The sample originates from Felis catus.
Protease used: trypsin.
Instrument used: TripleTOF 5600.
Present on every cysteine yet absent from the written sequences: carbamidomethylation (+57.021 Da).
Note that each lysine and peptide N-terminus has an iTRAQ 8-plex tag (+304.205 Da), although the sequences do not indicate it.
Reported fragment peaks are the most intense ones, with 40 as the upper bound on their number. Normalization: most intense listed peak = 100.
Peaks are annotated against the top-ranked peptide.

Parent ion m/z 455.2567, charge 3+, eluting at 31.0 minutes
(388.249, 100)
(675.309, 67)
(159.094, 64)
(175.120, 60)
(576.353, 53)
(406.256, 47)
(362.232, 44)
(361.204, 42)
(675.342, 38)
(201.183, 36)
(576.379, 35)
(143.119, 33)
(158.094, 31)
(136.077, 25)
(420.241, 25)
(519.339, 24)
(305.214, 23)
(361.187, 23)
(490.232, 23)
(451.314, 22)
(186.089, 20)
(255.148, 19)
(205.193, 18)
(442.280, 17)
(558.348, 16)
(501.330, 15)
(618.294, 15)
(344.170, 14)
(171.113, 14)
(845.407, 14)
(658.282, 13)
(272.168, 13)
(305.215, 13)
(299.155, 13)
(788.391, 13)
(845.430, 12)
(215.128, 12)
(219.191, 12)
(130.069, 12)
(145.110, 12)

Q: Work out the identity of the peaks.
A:
ion	m/z
y1	175.120
y2	361.204
y3	490.232
y4	618.294
y5	675.309
y6	788.391
y7	845.430
b1	406.256
b2	519.339
b3	576.353
y1-NH3	158.094
y2-NH3	344.170
y5-NH3	658.282
b2-H2O	501.330
b3-H2O	558.348
internal LG	171.113
immonium W	159.094

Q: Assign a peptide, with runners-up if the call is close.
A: TLGLGQEWR - 0.99

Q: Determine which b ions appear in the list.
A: b1, b2 and b3.

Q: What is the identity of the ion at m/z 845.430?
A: The peak at m/z 845.430 is y7: the last 7 residues (GLGQEWR), charge 1+.